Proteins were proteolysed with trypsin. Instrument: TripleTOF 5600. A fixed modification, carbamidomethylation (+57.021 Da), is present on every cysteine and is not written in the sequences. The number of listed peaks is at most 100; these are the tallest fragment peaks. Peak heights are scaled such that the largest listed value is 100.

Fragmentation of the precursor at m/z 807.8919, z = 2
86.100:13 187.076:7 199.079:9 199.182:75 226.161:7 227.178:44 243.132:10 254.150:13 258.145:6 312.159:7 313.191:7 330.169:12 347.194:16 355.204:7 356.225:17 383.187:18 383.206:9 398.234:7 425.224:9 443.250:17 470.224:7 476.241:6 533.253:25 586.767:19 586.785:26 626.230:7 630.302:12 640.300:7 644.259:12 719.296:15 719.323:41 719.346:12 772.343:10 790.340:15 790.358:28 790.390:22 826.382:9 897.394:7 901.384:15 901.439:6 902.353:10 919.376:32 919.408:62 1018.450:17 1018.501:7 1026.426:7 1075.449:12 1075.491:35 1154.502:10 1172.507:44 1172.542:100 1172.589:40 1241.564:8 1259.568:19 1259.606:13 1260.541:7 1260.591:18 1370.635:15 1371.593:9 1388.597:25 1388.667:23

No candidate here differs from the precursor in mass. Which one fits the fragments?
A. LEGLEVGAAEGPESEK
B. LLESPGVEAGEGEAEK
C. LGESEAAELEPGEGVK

B: LLESPGVEAGEGEAEK.

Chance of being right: 0.99
Marked peaks: y12 at 1172.54 | a2 at 199.18 | y9 at 919.41 | b2 at 227.18 | y7 at 719.32 | y11 at 1075.49 | y8 at 790.36 | y5 at 533.25 | y14 at 1388.60 | y12(2+) at 586.77 | y13 at 1259.57 | y10 at 1018.45 | b4 at 443.25 | y3 at 347.19 | y9-18 at 901.38 | int PGV at 254.15 | y3-17 at 330.17 | y13(2+) at 630.30 | int LE at 243.13 | y8-18 at 772.34 | y14-17 at 1371.59 | y13-18 at 1241.56 | y4 at 476.24 | y2-18 at 258.15